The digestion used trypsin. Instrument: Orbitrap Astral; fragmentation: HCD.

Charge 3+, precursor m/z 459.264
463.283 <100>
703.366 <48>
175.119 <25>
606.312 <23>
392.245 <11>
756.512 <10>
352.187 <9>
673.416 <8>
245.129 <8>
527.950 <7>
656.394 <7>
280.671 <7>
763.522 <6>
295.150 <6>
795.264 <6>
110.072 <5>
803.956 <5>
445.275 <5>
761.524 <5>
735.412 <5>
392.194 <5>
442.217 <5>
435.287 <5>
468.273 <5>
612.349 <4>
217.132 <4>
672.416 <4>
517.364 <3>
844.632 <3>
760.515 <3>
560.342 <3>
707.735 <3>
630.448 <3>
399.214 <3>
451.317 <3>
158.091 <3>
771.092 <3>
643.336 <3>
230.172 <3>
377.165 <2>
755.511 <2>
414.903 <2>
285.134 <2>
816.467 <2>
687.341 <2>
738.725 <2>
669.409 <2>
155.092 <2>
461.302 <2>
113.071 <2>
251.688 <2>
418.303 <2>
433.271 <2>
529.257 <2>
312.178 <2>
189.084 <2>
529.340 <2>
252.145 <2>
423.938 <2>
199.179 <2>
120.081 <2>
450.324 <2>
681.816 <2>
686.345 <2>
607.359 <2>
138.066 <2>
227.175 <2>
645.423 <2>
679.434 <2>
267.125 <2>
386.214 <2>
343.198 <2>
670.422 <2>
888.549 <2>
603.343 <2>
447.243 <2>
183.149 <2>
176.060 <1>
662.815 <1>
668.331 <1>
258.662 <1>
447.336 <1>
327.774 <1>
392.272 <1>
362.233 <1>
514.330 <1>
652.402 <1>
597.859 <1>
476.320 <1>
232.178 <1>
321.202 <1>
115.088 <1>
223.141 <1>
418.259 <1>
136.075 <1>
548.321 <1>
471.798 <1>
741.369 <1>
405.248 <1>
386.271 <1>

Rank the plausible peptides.
(tmtpro)-SAPIPFFHR
Conf.: very high
Alternative assignments: none in contention

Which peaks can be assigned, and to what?
  110.072 immonium H
  120.081 immonium F
  158.091 y1-NH3
  175.119 y1
  217.132 internal PF-CO
  245.129 internal PF
  285.134 internal FH
  295.150 y2-NH3
  312.178 y2
  352.187 y5++
  392.194 internal PFF
  392.245 b1
  435.287 a2
  442.217 y3-NH3
  445.275 b2-H2O
  463.283 b2
  529.257 internal PFFH
  560.342 b3
  606.312 y4
  645.423 a4
  673.416 b4
  686.345 y5-NH3
  703.366 y5

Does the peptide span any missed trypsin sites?
Zero missed sites.

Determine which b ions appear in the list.
b1, b2, b3 and b4.

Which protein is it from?
Choline transporter-like protein 1 (SLC44A1, Q8WWI5), residues 167 to 175.

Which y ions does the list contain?
y1, y2, y4 and y5.